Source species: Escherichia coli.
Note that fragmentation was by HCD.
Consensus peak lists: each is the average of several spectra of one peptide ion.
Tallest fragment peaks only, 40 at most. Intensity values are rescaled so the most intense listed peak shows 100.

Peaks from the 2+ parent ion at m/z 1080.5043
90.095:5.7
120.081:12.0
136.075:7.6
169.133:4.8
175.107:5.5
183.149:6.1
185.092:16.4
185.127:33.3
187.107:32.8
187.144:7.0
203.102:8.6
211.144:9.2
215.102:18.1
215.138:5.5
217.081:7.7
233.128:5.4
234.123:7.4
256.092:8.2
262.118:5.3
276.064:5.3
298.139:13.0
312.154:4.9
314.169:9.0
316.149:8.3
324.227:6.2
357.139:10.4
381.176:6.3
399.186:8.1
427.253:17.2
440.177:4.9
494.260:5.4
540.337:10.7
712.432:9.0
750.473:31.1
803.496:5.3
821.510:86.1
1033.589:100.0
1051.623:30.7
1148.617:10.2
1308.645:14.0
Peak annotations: 187.107 a_2 | 215.102 b_2 | 233.128 y_1 | 298.139 b_3-18 | 316.149 b_3 | 399.186 b_4-18
Sequence: DVTTGDTLC[+58.0055]DPDAPIILER[+58.0055] 60%; another sequence or form 40%